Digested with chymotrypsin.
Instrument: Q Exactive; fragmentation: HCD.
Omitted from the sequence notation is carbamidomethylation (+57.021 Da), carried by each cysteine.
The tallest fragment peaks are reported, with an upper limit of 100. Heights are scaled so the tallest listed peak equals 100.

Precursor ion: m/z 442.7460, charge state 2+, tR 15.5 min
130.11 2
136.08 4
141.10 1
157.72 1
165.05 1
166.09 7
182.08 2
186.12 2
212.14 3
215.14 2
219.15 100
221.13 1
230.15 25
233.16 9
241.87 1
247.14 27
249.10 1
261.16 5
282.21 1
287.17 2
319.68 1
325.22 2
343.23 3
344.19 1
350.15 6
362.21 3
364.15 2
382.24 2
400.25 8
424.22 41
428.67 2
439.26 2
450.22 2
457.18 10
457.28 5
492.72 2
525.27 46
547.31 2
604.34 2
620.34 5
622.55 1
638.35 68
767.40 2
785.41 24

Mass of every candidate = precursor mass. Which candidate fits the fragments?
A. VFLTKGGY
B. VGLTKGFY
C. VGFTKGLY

A (VFLTKGGY). Matched b and y ions by option: 7 for A, 2 for B and 2 for C.

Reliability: 99%
Peak assignments:
136.08 Y immonium
182.08 y_1
186.12 internal KG
212.14 internal TK-H2O
215.14 internal LT
219.15 a_2
230.15 internal TK
233.16 internal FL-CO
247.14 b_2
261.16 internal FL
287.17 internal TKG
319.68 y_6(2+)
325.22 internal LTK-H2O
343.23 internal LTK
344.19 internal TKGG
362.21 internal FLT
400.25 internal LTKG
424.22 y_4
525.27 y_5
620.34 y_6-H2O
638.35 y_6
767.40 y_7-H2O
785.41 y_7